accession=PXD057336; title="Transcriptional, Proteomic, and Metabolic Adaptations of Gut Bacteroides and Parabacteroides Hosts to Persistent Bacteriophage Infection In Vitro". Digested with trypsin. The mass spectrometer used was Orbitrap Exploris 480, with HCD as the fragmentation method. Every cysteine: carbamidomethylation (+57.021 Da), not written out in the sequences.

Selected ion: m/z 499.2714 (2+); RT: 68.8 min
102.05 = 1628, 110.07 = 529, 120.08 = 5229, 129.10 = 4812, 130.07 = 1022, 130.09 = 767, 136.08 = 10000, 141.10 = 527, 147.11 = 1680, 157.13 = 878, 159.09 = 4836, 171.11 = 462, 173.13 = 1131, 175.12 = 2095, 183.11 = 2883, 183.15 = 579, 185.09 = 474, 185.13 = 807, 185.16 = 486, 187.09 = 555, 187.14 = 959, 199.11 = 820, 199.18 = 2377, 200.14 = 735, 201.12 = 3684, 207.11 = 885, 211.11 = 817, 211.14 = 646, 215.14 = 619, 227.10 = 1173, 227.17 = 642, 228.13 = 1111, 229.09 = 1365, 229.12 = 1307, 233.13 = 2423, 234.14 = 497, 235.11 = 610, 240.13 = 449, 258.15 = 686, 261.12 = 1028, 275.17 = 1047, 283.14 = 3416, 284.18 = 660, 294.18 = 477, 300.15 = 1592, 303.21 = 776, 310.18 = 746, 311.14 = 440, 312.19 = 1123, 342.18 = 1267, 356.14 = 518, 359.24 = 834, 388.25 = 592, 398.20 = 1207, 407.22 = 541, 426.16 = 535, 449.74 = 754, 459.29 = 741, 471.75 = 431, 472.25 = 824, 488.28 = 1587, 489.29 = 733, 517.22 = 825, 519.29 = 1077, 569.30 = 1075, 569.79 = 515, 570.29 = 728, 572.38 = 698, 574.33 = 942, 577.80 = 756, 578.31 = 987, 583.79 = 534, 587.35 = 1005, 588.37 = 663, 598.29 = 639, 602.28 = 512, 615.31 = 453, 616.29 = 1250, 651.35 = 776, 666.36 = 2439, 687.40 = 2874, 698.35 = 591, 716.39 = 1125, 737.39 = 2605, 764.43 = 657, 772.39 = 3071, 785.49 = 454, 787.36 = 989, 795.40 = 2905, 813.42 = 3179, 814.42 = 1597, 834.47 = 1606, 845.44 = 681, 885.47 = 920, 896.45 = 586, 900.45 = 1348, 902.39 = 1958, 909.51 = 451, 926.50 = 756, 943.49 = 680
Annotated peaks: 120.08 imm. F, 129.10 y_1-H2O, 130.09 y_1-NH3, 136.08 imm. Y, 147.11 y_1, 258.15 y_2-NH3, 275.17 y_2, 283.14 a_2, 300.15 int DIA, 311.14 b_2, 388.25 y_3, 426.16 b_3, 459.29 y_4, 572.38 y_5, 687.40 y_6, 834.47 y_7
Proposed peptide: YFDIAIQK
ID confidence: 0.99
Theoretical neutral mass: 996.5280 Da
Mass error: +0.2 ppm
Matched intensity: 28%
Bond coverage: 7 of 7
Order taken from the database: none
Another precursor seems to contribute: EVINNLFFSEKR, 3+, precursor 499.27. Ions: 175.12 y_1, 229.12 b_2, 303.21 y_2, 519.29 y_4, 666.36 y_5, 813.42 y_6, 926.50 y_7